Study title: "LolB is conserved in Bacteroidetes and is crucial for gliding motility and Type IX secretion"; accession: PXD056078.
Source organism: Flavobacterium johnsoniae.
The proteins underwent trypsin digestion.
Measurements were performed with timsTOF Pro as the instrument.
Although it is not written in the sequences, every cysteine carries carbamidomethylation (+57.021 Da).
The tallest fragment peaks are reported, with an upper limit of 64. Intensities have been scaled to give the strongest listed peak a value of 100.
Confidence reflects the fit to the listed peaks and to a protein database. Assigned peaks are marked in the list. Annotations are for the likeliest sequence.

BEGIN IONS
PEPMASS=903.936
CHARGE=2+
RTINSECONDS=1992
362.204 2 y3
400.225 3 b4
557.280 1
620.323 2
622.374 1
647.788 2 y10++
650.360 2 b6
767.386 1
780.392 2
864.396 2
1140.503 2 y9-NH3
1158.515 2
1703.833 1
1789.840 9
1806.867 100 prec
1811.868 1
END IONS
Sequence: ALNTLHENFFEENTK
Probability correct: 90%
Monoisotopic mass: 1805.8584 Da
Share of listed intensity explained: 83%
Bond coverage: 4 of 14
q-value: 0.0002
Neutral mass: 1805.857 Da
Order not shown by the fragments: A1-T4, E7-E12, N13-K15